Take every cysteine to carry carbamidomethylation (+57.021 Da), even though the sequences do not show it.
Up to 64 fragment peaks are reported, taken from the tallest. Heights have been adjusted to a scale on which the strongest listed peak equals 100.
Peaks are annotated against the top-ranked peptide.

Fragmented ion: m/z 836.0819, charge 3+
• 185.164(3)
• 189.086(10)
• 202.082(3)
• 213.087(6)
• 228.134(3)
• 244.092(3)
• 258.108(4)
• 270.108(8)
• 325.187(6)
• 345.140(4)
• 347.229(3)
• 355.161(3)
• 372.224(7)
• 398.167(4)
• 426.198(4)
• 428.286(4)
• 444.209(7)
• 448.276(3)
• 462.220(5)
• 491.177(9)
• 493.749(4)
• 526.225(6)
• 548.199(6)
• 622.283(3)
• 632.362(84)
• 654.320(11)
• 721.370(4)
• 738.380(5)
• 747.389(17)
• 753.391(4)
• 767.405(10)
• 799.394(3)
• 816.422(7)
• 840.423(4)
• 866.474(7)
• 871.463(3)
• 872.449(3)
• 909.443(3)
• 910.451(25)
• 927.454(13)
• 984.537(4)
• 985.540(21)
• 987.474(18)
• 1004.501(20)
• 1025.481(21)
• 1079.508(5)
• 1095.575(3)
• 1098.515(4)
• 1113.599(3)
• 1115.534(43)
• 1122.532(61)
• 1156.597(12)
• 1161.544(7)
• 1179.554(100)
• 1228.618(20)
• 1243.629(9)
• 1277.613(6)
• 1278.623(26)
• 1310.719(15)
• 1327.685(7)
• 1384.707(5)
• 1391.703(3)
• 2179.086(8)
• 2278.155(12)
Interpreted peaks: 347.229 y3, 448.276 y4, 632.362 y6, 747.389 y7, 910.451 y8, 1025.481 y9, 1122.532 y10, 1179.554 y11, 1278.623 y12, 1391.703 y13, 189.086 b2, 462.220 b5, 872.449 b9, 987.474 b10, 1115.534 b11, 1228.618 b12, 1327.685 b13, 1384.707 b14, 1161.544 y11-H2O, 258.108 b3-H2O, 345.140 b4-H2O, 444.209 b5-H2O, 1098.515 b11-NH3, 213.087 internal PD, 244.092 internal DQ, 270.108 internal GPD, 398.167 internal PAND, 491.177 internal PDYD, 526.225 internal PANDQ
Call: TSSSVKPANDQLVGPDYDPSTSIK (confidence 99%)
PTMs: none; Elemental formula: C107H172N28O41; Calculated monoisotopic mass: 2505.2235 Da; Bonds covered: 14 of 23; Protein's organism: Saccharomyces cerevisiae; Measured neutral mass: 2505.224 Da; Termini: one end was not made by the enzyme; Order not shown by the fragments: T1-S2, S3-V5, K6-N9, P19-S20, S22-K24

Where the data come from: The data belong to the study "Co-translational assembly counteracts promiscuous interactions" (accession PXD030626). The sample was obtained from Saccharomyces cerevisiae. Sample details: material: affinity pull-down eluate. Digestion enzyme: trypsin. Spectra were acquired on Orbitrap Fusion Lumos. Charge deconvolution was applied to those fragments whose charge was readable.